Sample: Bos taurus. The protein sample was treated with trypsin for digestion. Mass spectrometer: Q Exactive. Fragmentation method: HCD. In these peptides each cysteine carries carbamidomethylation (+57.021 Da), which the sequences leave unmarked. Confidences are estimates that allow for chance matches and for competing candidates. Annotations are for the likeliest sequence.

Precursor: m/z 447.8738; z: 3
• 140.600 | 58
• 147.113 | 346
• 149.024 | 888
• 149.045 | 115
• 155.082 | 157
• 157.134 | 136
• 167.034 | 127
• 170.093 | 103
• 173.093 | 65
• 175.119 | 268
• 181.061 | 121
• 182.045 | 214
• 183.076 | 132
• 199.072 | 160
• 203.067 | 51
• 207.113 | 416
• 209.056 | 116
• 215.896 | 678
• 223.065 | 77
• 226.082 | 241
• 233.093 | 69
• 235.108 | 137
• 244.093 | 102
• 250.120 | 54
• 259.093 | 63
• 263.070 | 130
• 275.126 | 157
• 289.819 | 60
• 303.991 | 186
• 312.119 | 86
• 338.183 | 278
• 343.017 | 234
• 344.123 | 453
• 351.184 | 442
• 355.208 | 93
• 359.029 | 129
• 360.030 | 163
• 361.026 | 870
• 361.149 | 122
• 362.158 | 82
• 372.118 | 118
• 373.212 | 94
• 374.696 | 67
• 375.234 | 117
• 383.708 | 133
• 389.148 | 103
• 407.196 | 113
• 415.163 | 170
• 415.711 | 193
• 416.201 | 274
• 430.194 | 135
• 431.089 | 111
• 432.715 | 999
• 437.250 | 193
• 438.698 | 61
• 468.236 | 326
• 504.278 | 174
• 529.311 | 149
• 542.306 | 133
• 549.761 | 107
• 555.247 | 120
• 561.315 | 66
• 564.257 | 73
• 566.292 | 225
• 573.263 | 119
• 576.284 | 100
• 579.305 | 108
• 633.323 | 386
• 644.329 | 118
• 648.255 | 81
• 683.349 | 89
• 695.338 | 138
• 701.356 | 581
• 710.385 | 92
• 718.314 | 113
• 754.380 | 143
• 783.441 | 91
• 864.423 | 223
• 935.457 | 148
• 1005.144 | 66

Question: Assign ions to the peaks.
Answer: [(147.113, "y1 +K"), (373.212, "y3 +PE"), (529.311, "y4 +R"), (644.329, "y5 +D"), (701.356, "y6 +G"), (351.184, "y6++"), (864.423, "y7 +Y"), (432.715, "y7++"), (935.457, "y8 +A"), (468.236, "y8++"), (549.761, "y9++ +Y"), (244.093, "b2 +EN"), (683.349, "y6-H2O"), (226.082, "b2-H2O"), (389.148, "b3-H2O")]

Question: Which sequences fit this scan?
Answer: {"ENYAYGDRPEK": "99%"}

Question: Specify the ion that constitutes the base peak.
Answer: m/z 432.715 corresponds to y7++, i.e. the last 7 residues (YGDRPEK), charge 2+.

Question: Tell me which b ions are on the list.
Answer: b2.